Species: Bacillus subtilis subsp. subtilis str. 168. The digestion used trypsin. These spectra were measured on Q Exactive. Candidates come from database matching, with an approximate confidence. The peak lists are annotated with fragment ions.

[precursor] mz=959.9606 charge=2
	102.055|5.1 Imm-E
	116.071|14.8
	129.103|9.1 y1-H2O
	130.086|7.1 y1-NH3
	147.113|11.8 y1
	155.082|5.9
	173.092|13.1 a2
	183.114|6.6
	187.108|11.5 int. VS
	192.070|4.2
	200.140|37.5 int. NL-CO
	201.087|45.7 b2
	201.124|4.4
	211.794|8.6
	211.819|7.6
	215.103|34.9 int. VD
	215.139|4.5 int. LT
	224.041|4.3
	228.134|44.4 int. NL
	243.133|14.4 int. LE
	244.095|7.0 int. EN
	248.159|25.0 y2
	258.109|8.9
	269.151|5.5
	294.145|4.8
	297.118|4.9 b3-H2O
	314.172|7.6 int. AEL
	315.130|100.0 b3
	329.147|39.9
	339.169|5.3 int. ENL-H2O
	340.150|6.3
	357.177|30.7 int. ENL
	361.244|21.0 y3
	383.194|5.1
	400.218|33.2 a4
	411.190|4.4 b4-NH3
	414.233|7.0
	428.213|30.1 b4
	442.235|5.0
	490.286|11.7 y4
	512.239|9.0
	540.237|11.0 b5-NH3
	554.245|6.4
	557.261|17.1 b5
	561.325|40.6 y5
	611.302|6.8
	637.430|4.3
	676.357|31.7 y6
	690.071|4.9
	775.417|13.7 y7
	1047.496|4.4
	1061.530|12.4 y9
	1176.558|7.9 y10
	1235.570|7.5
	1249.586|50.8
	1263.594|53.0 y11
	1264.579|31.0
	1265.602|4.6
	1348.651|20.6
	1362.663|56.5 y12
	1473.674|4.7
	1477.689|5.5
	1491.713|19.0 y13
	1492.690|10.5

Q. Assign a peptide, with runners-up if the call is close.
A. AENLEVSDE[Methyl]E[Methyl]VDAELTK
Estimated confidence: 0.85
Alternative assignments: something unlisted - 0.15

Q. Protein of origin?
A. Trigger factor (tig, P80698), residues 369 to 385.

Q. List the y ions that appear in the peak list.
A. y1, y2, y3, y4, y5, y6, y7, y9, y10, y11, y12 and y13.

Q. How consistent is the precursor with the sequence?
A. Theory gives m/z 959.9600; the error is then +0.6 ppm.